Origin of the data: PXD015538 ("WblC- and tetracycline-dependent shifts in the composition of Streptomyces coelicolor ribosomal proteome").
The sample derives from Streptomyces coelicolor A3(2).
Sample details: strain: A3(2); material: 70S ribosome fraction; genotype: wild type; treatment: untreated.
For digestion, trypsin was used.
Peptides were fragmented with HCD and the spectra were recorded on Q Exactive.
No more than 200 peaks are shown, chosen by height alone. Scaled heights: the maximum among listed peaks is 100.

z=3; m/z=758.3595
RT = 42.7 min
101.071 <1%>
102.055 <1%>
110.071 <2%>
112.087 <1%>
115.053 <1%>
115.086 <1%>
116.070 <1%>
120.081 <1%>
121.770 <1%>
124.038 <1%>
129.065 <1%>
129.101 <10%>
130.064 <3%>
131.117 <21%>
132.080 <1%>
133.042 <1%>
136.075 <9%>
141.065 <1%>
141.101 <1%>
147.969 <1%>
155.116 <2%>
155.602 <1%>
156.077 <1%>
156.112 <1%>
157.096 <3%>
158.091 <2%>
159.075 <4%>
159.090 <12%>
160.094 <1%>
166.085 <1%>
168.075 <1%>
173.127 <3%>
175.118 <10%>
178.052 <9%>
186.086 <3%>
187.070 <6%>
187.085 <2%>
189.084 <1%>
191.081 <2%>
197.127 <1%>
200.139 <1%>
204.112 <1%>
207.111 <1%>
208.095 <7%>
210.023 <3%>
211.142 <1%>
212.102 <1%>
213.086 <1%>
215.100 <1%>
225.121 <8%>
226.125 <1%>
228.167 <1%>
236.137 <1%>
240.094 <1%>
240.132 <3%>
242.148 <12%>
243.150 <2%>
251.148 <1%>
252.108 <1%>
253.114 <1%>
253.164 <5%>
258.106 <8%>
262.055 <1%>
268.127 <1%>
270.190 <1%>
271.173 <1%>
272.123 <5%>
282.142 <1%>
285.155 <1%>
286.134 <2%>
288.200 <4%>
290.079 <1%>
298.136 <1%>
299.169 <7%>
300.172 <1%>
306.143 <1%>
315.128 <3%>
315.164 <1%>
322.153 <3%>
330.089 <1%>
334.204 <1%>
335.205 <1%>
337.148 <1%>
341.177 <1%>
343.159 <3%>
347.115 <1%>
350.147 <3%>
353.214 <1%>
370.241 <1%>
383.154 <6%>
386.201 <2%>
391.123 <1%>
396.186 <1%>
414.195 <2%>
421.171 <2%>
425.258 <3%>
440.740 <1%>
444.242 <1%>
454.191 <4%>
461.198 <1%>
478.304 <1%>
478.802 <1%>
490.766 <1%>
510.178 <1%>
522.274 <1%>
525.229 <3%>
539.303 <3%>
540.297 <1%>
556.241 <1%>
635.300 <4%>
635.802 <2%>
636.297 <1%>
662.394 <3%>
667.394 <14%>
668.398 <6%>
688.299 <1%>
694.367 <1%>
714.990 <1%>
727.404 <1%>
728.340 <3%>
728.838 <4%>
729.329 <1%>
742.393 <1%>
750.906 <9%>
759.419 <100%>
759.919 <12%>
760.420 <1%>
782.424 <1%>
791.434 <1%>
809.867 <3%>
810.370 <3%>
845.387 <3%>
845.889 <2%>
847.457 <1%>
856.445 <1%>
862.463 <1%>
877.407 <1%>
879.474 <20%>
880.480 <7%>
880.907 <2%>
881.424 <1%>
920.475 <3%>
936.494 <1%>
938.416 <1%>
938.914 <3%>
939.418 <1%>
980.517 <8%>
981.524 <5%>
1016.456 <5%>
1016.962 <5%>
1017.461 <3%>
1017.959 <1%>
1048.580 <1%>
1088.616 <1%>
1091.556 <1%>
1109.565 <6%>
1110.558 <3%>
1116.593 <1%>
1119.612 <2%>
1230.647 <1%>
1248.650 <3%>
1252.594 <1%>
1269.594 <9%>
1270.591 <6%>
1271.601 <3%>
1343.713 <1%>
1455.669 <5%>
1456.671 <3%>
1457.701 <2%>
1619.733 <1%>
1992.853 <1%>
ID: LQGVDAAYWC(cam)ETPDKNHLR
Probability correct: 99%
PTMs: carbamidomethylation on C10 | Chemical formula: C99H149N29O31S | Precursor error: -5.6 ppm | Intensity explained: 51% | Bonds covered: 17 of 18 | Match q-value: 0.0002 | Protein match: DUF5926 domain-containing protein (SCO3974, Q93J33) | Species: Streptomyces coelicolor | Precursor neutral mass: 2272.057 Da | Residues the ladder does not order: L1-Q2
Explained peaks: y7 = 879.474; y5 = 667.394; Imm-W = 159.090; b2 = 242.148; int. GV-CO = 129.101; y1 = 175.118; Imm-Y = 136.075; y10 = 1269.594; int. DAA = 258.106; b2-NH3 = 225.121; y8 = 980.517; b3 = 299.169; y7 13C = 880.480; y9 = 1109.565; int. DA = 187.070; y5 13C = 668.398; y10 13C = 1270.591; y17^2+ 13C = 1016.962; int. GVD = 272.123; y11 = 1455.669; y17^2+ = 1016.456; y8 13C = 981.524; int. DA-CO = 159.075; y11^2+ 13C = 728.838; y2 = 288.200; y10^2+ = 635.300; y3 = 425.258; y4 = 539.303; y12^2+ 13C = 810.370; int. QG = 186.086; y11^2+ = 728.340; y11 13C = 1456.671; y12^2+ = 809.867; int. GVDA = 343.159; int. YW-CO = 322.153; y10 13C2 = 1271.601; y13^2+ = 845.387; y17^2+ 13C2 = 1017.461; int. GV = 157.096; int. YW = 350.147; Imm-H = 110.071; y13^2+ 13C = 845.889; y14^2+ = 880.907; b2 13C = 243.150; y1-NH3 = 158.091; int. DAAY = 421.171; y10^2+ 13C = 635.802; Imm-C(cam) = 133.042; int. PD = 213.086; a3 = 271.173; b3-NH3 = 282.142; int. C(cam)ET = 391.123; int. C(cam)E = 290.079; y17^2+ 13C3 = 1017.959; int. WC(cam) = 347.115; int. NH = 252.108; y15^2+ = 938.416; int. YWC(cam) = 510.178; Imm-E = 102.055; int. PDK = 341.177; y6 = 782.424; Imm-Q = 101.071; int. QGV = 285.155; y9-H2O = 1091.556; b3 13C = 300.172; Imm-R-NH3 = 112.087; y2-H2O = 270.190; Imm-W 13C = 160.094; y8^2+ = 490.766; y5^2+ = 334.204; y4-NH3 = 522.274; int. AAY = 306.143; int. HL = 251.148; int. VD = 215.100; b2-NH3 13C = 226.125